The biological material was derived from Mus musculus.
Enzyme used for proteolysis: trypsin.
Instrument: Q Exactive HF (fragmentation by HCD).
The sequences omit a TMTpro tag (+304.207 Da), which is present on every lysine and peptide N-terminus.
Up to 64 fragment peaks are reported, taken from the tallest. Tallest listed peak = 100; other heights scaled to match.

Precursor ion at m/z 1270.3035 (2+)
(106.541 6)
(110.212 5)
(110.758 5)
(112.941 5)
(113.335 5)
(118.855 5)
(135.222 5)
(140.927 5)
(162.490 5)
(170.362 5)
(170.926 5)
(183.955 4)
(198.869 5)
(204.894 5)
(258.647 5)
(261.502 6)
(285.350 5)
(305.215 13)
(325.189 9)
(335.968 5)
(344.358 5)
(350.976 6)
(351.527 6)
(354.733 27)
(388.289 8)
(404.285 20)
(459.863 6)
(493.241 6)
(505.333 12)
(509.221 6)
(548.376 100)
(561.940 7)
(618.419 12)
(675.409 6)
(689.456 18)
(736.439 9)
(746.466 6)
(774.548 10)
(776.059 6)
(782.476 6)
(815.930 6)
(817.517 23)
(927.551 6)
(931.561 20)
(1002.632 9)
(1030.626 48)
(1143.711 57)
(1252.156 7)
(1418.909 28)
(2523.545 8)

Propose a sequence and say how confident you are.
{"VTIAQGGVLPNIQAVLLPK": "secure"}

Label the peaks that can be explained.
305.22 -> tag ion; 325.19 -> internal LPN; 404.29 -> b1; 505.33 -> b2; 548.38 -> y2; 618.42 -> b3; 689.46 -> b4; 774.55 -> y4; 817.52 -> b5; 931.56 -> b7; 1002.63 -> a8; 1030.63 -> b8; 1143.71 -> b9

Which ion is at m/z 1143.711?
The ion b9 accounts for m/z 1143.711: the first 9 residues (VTIAQGGVL), charge 1+.